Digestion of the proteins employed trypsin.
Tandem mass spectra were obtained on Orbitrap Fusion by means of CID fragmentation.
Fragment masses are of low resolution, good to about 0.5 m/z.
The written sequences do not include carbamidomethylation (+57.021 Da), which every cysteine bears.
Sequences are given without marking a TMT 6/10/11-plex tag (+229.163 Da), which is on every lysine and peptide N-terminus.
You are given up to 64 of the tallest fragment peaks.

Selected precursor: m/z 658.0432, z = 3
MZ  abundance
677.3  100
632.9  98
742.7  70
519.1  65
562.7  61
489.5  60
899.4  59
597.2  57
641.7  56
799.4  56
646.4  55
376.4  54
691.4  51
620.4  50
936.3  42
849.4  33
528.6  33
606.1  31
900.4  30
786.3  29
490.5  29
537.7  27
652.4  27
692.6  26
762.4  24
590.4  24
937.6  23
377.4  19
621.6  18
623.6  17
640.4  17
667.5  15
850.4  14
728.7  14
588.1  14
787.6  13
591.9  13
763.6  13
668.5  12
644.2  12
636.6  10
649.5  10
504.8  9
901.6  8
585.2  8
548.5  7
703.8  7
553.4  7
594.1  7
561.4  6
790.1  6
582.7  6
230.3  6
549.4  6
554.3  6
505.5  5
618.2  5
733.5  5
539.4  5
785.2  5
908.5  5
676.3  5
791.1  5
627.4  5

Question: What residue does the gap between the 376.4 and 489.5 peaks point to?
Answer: The gap is 113.1, which matches leucine or isoleucine (L/I), residue mass 113.1.

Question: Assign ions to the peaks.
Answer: 376.4 y(1) +K, 489.5 y(2) +L, 620.4 y(3) +M, 691.4 y(4) +A, 762.4 y(5) +A, 849.4 y(6) +S, 936.3 y(7) +S, 537.7 y(8)++ +H, 594.1 y(9)++ +L, 590.4 b(3) +CSI, 786.3 b(5) +PV, 899.4 b(6) +L, 519.1 b(7)++ +H, 562.7 b(8)++ +S, 606.1 b(9)++ +S, 641.7 b(10)++ +A, 677.3 b(11)++ +A, 742.7 b(12)++ +M, 377.4 y(1) iso1, 621.6 y(3) iso1, 692.6 y(4) iso1, 850.4 y(6) iso1, 900.4 b(6) iso1

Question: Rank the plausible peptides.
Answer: CSIPVLHSSAAMLK (prob. 99%)

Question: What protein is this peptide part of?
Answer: Bystin (BYSL, Q13895), residues 315 to 328.

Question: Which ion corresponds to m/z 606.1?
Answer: Assignment for m/z 606.1: b(9)++, i.e. the first 9 residues (CSIPVLHSS), charge 2+.

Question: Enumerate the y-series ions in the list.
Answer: y1, y2, y3, y4, y5, y6, y7, y8 and y9.

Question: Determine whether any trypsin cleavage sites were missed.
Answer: Missed cleavages: none.